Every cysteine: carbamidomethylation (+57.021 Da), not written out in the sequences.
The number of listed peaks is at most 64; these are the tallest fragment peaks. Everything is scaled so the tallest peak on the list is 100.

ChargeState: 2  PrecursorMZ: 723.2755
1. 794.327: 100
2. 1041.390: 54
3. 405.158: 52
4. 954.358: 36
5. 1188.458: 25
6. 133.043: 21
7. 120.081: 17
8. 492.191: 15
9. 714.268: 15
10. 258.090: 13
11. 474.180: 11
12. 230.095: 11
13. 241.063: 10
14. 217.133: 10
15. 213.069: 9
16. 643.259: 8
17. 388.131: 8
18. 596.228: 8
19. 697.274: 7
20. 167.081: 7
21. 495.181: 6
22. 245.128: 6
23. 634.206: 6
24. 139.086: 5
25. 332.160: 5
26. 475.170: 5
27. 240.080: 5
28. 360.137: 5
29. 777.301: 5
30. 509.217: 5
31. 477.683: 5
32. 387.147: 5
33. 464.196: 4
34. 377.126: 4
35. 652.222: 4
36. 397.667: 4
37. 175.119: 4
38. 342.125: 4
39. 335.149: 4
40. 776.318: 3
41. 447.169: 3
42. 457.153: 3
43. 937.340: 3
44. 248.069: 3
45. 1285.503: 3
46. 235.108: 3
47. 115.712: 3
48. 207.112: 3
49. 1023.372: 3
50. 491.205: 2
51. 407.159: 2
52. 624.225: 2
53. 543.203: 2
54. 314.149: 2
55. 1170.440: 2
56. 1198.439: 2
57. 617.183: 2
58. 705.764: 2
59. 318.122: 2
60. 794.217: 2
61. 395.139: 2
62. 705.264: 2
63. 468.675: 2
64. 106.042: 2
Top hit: CPFSCPTTCCR
Match probability: 0.99
Alternatives: none found
Elemental formula: C56H88N18O19S4; Explained intensity: 85%; Backbone bonds with an ion: 10 of 10; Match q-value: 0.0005; Protein match: Keratin-associated protein 4-3 (KRTAP4-3, Q9BYR4); Protein's organism: Homo sapiens; Neutral mass: 1444.536 Da; Order taken from the database: none
Explained peaks:
120.081,Imm-F
133.043,a1
175.119,y1
207.112,int. FS-28
217.133,int. PF-28
230.095,a2
235.108,int. FS
240.080,b2-18
245.128,int. PF
248.069,int. SC
258.090,b2
314.149,int. PFS-18
318.122,y2-17
332.160,int. PFS
335.149,y2
377.126,int. FSC-18
387.147,b3-18
395.139,int. FSC
397.667,y6^2
405.158,b3
464.196,a4
468.675,y7-18^2
474.180,b4-18
477.683,y7^2
492.191,b4
495.181,y3
596.228,y4
624.225,a5
634.206,b5-18
643.259,y10^2
652.222,b5
697.274,y5
714.268,prec-18^2
776.318,y6-18
777.301,y6-17
794.327,y6
937.340,y7-17
954.358,y7
1023.372,y8-18
1041.390,y8
1170.440,y9-18
1188.458,y9
1285.503,y10

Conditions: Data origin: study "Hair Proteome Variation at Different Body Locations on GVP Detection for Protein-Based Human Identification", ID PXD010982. Source organism: Homo sapiens. Sample conditions: material: hair. For digestion, trypsin was used. Mass spectrometer Q Exactive, fragmentation HCD.